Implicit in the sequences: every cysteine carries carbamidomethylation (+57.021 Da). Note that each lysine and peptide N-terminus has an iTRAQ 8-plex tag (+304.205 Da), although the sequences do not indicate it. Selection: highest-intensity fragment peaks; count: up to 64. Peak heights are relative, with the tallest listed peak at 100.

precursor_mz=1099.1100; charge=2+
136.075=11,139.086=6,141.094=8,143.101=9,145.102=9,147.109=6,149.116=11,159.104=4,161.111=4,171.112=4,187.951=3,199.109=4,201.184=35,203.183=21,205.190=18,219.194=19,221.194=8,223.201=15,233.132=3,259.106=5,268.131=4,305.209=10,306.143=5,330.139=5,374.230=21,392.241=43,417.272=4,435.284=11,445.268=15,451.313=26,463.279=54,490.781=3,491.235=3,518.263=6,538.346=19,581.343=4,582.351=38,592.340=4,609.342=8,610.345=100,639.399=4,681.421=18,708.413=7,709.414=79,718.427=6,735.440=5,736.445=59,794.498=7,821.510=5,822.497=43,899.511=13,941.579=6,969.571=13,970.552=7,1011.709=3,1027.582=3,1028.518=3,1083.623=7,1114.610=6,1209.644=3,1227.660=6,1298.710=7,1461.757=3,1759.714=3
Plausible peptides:
  SAFVLFNSGAYPTSK, probability 0.99
Monoisotopic mass: 2196.2040 Da
Explained intensity: 69%
Cleavages seen: 14 of 14
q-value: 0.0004
Measured neutral mass: 2196.205 Da
Residues the ladder does not order: none
Interpreted peaks: 610.35 b3, 709.41 b4, 736.45 y4, 463.28 b2, 822.50 b5, 392.24 b1, 582.35 a3, 451.31 y1, 538.35 y2, 681.42 a4, 445.27 b2-H2O, 969.57 b6, 899.51 y5, 136.08 imm(Y), 435.28 a2, 305.21 tag ion, 1083.62 b7, 970.55 y6, 1298.71 b10, 794.50 a5, 718.43 y4-H2O, 1227.66 b9, 1114.61 y8, 330.14 int NSGA, 592.34 b3-H2O, 639.40 y3, 1209.64 b9-H2O, 1461.76 b11, 1027.58 y7

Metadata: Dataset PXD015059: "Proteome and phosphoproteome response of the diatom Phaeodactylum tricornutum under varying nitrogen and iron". The specimen is from Phaeodactylum tricornutum. Proteins were subjected to digestion with trypsin. What were the spectra measured on? LTQ Orbitrap Velos.